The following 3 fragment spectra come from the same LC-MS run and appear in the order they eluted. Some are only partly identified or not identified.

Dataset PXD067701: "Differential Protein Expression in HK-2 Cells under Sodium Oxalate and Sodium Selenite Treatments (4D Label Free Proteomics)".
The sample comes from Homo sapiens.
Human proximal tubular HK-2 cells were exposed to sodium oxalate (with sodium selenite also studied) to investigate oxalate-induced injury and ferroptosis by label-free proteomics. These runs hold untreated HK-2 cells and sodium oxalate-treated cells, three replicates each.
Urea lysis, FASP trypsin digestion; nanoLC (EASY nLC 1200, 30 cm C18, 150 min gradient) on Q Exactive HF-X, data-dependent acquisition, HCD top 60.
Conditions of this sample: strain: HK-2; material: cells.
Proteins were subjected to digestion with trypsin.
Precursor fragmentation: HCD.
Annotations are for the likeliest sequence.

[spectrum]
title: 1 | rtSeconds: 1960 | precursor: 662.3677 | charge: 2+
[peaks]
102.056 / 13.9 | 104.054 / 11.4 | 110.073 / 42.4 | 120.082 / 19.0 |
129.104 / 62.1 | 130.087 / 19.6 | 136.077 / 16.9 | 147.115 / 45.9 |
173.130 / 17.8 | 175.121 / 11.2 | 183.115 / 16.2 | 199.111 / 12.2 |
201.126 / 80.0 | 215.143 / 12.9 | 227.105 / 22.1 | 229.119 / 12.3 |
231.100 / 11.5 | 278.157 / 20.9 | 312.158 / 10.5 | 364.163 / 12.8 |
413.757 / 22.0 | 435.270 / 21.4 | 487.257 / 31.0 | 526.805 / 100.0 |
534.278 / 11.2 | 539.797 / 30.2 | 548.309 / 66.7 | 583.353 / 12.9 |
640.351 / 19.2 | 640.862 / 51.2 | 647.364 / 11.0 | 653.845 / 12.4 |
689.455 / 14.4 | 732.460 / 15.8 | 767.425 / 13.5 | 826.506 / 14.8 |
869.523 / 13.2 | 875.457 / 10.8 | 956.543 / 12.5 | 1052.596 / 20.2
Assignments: -
Matches: no confident match

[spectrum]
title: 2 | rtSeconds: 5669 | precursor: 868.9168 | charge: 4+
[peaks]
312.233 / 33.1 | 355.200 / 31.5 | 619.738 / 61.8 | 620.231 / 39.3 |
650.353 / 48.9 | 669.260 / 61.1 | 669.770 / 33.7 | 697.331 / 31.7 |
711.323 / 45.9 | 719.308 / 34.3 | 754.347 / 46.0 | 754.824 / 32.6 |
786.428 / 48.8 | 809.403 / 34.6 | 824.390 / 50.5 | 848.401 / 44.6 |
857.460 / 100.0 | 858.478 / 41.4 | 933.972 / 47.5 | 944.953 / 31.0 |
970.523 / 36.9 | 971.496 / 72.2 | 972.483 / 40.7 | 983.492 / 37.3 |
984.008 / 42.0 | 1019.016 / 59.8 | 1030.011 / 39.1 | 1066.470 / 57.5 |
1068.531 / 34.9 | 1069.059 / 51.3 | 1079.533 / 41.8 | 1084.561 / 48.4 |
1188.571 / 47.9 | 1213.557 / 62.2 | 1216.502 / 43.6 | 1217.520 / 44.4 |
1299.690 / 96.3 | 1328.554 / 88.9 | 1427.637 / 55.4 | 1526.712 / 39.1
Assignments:
y6 786.428
y7 +A 857.460
y16²⁺ 933.972
y17²⁺ +V 983.492
y18²⁺ +A 1019.016
b10²⁺ 619.738
b11²⁺ +V 669.260
b19²⁺ 1066.470
Matches:
  ANEFHDVNC(+57.02)EVVAVSVDSHFSHLAWINTPR + a sodium ion in place of a proton (+21.982 Da) (site open)	tentative, 40%
  other	tentative, 60%

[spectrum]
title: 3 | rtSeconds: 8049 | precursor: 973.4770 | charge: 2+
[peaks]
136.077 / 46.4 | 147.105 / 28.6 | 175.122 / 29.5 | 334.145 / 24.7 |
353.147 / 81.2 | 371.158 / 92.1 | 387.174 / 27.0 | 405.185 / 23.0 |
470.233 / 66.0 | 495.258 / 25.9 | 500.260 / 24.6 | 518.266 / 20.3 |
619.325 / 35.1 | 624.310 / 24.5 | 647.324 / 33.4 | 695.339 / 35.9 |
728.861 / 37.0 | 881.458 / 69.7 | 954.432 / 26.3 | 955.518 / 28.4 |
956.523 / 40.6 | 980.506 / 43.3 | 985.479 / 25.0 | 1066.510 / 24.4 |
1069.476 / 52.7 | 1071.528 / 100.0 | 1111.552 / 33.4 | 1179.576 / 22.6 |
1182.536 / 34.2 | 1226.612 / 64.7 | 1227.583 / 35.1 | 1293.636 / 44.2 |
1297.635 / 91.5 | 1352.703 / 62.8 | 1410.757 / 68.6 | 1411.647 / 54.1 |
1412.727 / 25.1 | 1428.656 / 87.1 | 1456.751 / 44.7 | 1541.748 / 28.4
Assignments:
y1 +R 175.122
y6 619.325
y8 +YV 881.458
y9 +V 980.506
y10 +M 1111.552
y11 +D 1226.612
y12 +A 1297.635
y14 +LM 1541.748
b3 +EGF 334.145
b4 +A 405.185
b5 +L 518.266
b13 1428.656
y13-NH3 1411.647
b4-H2O 387.174
b5-H2O 500.260
Y immonium 136.077
Matches:
  EGFALMADMVYVTQSAGR	confident, 99%